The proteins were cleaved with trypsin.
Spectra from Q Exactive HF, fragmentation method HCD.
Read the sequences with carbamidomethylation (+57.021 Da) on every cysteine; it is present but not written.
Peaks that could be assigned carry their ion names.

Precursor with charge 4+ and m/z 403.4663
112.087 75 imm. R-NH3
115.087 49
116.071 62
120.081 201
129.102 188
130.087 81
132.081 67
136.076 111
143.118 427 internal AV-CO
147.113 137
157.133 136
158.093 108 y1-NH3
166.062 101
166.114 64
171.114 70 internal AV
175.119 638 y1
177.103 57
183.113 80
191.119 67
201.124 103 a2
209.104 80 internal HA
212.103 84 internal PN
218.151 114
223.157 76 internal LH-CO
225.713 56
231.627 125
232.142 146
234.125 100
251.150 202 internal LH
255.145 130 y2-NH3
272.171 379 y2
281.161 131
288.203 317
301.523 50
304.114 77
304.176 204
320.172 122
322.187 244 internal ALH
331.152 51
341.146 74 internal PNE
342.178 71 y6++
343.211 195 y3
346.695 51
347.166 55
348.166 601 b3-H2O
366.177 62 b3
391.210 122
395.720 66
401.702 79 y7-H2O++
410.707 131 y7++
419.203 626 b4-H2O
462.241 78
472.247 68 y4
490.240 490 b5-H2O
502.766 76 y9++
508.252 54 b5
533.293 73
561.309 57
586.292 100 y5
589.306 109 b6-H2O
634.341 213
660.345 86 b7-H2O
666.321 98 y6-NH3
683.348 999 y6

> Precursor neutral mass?
By the relation M = (m/z − 1.00728) × 4, M is 1609.836 Da.

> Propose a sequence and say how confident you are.
EVHAAVALHPNEAPR
Match probability: 0.99

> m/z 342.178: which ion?
Ion y6++ is the peak at m/z 342.178: the last 6 residues (PNEAPR), charge 2+.

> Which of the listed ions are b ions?
b3 and b5.

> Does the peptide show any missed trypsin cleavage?
The peptide contains none.

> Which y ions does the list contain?
y1, y2, y3, y4, y5, y6, y7 and y9.